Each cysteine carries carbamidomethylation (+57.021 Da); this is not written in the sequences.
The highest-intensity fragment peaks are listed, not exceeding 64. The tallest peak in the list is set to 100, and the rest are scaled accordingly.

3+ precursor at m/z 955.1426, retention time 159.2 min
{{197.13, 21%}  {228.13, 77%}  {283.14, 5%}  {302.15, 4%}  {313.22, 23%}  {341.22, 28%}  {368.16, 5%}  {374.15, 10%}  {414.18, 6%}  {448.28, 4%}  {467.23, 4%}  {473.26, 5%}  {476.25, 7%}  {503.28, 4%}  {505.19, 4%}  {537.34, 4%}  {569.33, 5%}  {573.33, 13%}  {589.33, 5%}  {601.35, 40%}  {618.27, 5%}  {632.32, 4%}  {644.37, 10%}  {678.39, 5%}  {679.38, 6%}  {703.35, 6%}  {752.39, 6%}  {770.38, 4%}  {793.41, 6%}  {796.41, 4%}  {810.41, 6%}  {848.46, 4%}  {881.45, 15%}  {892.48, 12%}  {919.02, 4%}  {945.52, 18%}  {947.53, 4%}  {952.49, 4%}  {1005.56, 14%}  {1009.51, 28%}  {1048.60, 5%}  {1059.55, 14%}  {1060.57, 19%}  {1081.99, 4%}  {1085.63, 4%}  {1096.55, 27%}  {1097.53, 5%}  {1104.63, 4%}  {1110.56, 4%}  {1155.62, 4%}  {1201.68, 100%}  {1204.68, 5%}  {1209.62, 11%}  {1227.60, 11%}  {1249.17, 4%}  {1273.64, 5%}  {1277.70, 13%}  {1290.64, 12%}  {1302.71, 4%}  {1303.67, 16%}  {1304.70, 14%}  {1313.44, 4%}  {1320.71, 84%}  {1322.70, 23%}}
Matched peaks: 679.38 is y5; 810.41 is y6 +M; 881.45 is y7 +A; 952.49 is y8 +A; 1009.51 is y9 +G; 1096.55 is y10 +S; 1227.60 is y11 +M; 368.16 is b3 +FGY; 467.23 is b4 +V; 770.38 is b7 +FGV; 1110.56 is b11; 1209.62 is b12 +V; 1322.70 is b13 +I; 752.39 is b7-H2O; 1304.70 is b13-H2O
Top candidate: FGYVFGVSGPVVIAENMSGAAMYELVR, 0.99
Chemical formula: C131H199N31O37S2 | Monoisotopic mass: 2862.4085 Da | Matched intensity: 20% | Protein: H(+)-transporting two-sector ATPase (NEMVEDRAFT_v1g246966, A7SRN1) | Organism: Nematostella vectensis

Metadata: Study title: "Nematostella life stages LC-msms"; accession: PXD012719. The sample under study is from Nematostella vectensis. Cleavage enzyme: trypsin. Instrument: Q Exactive (fragmentation by HCD).